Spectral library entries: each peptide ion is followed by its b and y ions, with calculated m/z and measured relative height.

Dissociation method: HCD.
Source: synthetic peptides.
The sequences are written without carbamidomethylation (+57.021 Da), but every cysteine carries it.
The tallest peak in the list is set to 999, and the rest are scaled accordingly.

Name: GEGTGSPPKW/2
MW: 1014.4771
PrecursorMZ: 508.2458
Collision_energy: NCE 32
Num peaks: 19
187.071 328 b2
205.097 141 y1
244.093 79 b3
307.668 8 y5^2
333.192 74 y2
345.140 45 b4
386.703 4 y7^2
402.162 6 b5
406.201 112 b9^2
430.245 150 y3
489.194 12 b6
527.298 999 y4
586.247 7 b7
614.330 95 y5
671.351 211 y6
683.299 7 b8
772.399 67 y7
811.394 85 b9
829.420 289 y8

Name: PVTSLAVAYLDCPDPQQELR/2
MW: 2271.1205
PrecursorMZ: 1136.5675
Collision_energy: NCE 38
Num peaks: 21
175.119 70 y1
197.128 145 b2
288.203 77 y2
298.176 147 b3
385.208 101 b4
417.246 14 y3
498.292 58 b5
545.304 24 y4
569.329 90 b6
668.398 17 b7
739.435 15 b8
770.416 999 y6
885.442 8 y7
982.495 46 y8
1142.526 118 y9
1257.553 39 y10
1370.637 37 y11
1533.700 50 y12
1604.737 55 y13
1703.806 17 y14
1774.843 14 y15

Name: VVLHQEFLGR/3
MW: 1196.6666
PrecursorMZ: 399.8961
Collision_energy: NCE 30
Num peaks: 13
175.119 110 y1
199.144 114 b2
232.140 139 y2
345.224 170 y3
375.201 18 y6^2
443.730 999 y7^2
492.293 192 y4
500.272 284 y8^2
549.806 194 y9^2
621.336 288 y5
706.388 33 b6
749.394 818 y6
886.453 147 y7